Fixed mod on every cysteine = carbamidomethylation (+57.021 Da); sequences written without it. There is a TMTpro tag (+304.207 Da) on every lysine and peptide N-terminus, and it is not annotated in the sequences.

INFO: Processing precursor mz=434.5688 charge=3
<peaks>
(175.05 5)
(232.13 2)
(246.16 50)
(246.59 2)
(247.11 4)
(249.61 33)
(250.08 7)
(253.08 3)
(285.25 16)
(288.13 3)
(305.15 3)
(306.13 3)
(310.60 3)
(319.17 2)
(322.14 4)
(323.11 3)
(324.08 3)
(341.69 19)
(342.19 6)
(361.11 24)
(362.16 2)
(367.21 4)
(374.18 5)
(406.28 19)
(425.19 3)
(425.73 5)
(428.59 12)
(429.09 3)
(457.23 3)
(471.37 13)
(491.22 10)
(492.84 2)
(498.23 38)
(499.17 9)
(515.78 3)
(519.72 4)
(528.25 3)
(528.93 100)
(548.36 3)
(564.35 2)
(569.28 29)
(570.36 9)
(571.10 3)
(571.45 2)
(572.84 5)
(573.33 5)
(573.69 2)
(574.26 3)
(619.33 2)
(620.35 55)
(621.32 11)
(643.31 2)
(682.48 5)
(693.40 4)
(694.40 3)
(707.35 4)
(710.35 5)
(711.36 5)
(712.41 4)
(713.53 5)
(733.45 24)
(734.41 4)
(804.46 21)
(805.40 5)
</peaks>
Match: ELWAHEGR (prob. 0.60) or EWLAHEGR (prob. 0.40)
Measured neutral mass: 1300.685 Da
Matched peaks under the best match: 175.05 = y1 | 232.13 = y2 | 249.61 = y4 2+ | 285.25 = y5 2+ | 361.11 = y3 | 362.16 = y3 iso1 | 406.28 = a1 | 428.59 = parent-H2O 3+ | 471.37 = b5 2+ | 498.23 = y4 | 499.17 = y4 iso1 | 564.35 = b7 2+ | 569.28 = y5 | 570.36 = y5 iso1 | 733.45 = b3 | 734.41 = b3 iso1 | 804.46 = b4 | 805.40 = b4 iso1

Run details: The sample analysed here came from Streptomyces formicae. Recorded for this sample: material: whole-cell biomass; medium: SFM agar; time: 5 days growth. The proteins were cleaved with trypsin. Instrument used: Orbitrap Eclipse. Fragmentation used: CID. Fragment m/z values are accurate only to about 0.5.